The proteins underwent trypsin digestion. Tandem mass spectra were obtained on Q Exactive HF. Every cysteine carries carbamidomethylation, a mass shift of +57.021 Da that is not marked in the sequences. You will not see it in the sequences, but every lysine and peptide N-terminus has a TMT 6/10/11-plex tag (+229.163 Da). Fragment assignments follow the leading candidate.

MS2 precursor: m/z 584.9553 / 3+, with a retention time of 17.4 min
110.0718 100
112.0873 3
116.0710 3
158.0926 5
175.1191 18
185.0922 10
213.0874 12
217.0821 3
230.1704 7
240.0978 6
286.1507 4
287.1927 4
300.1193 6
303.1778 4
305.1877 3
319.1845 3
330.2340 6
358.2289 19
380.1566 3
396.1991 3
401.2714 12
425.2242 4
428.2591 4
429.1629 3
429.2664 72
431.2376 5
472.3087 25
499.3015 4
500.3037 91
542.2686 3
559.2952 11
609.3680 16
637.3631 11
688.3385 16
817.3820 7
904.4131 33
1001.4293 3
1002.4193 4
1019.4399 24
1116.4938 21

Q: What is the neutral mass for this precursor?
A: A neutral mass of 1751.844 Da follows from (m/z − 1.00728) × 3.

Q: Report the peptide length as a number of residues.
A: Peptide length = 14 residues.

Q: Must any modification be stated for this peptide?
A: No.

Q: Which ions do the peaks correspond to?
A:
- 175.12: y1 +R
- 303.18: y2 +Q
- 431.24: y3 +Q
- 559.30: y4 +Q
- 688.34: y5 +E
- 817.38: y6 +E
- 904.41: y7 +S
- 1019.44: y8 +D
- 1116.49: y9 +P
- 287.19: b1 +G
- 358.23: b2 +A
- 429.27: b3 +A
- 500.30: b4 +A
- 637.36: b5 +H
- 319.18: b5++
- 425.22: b7++ +PD
- 158.09: y1-NH3
- 286.15: y2-NH3
- 542.27: y4-NH3
- 1001.43: y8-H2O
- 1002.42: y8-NH3
- 330.23: a2
- 401.27: a3
- 472.31: a4
- 609.37: a5
- 185.09: internal PD-CO
- 213.09: internal PD
- 217.08: internal SE
- 300.12: internal PDS
- 429.16: internal PDSE
- 110.07: imm. H
- 112.09: imm. R-NH3
- 230.17: cleaved tag

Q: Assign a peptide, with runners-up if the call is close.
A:
- GAAAHPDSEEQQQR	99%

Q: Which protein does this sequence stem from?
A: Talin-1 (Tln1, P26039), residues 876 to 889.

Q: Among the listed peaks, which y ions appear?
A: y1, y2, y3, y4, y5, y6, y7, y8 and y9.